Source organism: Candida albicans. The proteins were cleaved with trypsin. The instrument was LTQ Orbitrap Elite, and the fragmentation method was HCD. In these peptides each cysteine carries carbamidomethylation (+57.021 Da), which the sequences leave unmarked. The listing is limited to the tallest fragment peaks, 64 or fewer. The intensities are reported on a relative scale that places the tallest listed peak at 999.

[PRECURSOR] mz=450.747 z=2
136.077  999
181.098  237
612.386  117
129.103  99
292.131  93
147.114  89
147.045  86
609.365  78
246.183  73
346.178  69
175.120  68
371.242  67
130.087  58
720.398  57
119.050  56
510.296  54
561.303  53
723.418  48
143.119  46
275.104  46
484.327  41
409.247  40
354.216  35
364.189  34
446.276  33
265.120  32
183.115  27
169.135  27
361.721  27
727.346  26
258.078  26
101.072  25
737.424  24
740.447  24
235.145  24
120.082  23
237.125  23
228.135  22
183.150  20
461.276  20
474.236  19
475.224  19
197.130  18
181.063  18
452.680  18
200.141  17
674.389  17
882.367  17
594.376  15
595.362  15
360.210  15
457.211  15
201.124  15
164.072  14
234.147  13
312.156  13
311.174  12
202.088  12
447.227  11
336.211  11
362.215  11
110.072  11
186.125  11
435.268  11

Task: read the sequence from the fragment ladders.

For precursor m/z 450.747 and charge 2+: neutral mass 899.479 Da.

y ladder, starting at 19.018 for water plus a proton, read from the C-terminus:
y1 147.114: +128.096 = K
y2 246.183: +99.069 = V
y3 409.247: +163.064 = Y
y4 510.296: +101.049 = T
y5 609.365: +99.069 = V
y6 737.424: +128.059 = Q
Last y -> MH+ (whole peptide): 163.06 = Y

Match = YQVTYVK, mass (calc.) = 899.475 Da.

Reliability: confident
Peaks accounted for: {"imm(Q)": 101.072, "y1-H2O": 129.103, "y1-NH3": 130.087, "imm(Y)": 136.077, "y1": 147.114, "int(VT-H2O)": 183.115, "int(QV-CO)": 200.141, "int(VT)": 201.124, "int(QV)": 228.135, "int(TY-CO)": 237.125, "y2": 246.183, "int(TY)": 265.120, "b2-NH3": 275.104, "b2": 292.131, "int(VTY-H2O)": 346.178, "y6-H2O(2+)": 360.210, "int(VTY)": 364.189, "y3": 409.247, "b4-H2O": 474.236, "b4-NH3": 475.224, "y4": 510.296, "y5": 609.365, "y6-NH3": 720.398, "y6": 737.424}